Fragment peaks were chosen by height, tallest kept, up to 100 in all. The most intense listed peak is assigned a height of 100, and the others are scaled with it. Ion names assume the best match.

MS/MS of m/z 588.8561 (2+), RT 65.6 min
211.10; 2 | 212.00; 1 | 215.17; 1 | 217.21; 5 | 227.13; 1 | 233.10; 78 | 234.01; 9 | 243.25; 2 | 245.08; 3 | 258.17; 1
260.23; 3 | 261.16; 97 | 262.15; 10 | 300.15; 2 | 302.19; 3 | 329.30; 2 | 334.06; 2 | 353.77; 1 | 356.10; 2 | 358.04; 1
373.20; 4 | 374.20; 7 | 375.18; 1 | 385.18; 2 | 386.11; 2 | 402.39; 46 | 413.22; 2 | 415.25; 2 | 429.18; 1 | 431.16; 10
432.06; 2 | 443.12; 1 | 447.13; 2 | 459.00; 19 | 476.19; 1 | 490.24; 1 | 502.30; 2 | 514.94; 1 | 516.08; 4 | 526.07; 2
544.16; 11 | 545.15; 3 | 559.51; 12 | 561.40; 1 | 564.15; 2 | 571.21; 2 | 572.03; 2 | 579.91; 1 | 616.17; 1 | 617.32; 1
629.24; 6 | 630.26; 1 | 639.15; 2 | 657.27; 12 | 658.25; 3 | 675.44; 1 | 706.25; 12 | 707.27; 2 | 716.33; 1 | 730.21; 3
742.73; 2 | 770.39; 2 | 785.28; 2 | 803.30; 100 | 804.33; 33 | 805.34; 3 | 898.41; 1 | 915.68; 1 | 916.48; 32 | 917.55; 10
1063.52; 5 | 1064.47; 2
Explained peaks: y2 (260.23), y3 (373.20), y5 (559.51), y6 (706.25), y7 (803.30), y7^2 (402.39), y8 (916.48), y8^2 (459.00), y9 (1063.52), b2 (261.16), b3 (374.20), y7-H2O (785.28), b6-H2O (657.27), a2 (233.10), b3 isotope (375.18), b6-H2O isotope (658.25), y6 isotope (707.27), y9 isotope (1064.47)
Likeliest peptide: LFLPFGELLK (0.99)
Mods: none
Explained intensity: 72%
Neutral mass: 1175.698 Da

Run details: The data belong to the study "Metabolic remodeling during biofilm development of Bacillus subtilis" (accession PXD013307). Taxon: Bacillus subtilis subsp. subtilis NCIB 3610 = ATCC 6051 = DSM 10. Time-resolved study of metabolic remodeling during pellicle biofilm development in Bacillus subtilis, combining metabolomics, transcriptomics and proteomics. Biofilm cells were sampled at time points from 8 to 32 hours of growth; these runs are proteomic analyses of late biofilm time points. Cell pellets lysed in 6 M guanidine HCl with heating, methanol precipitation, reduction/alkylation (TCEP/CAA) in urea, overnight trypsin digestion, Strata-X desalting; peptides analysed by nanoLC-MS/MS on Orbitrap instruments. Proteins were subjected to digestion with trypsin. MS/MS fragmentation: HCD. Fragment m/z values are accurate only to about 0.5.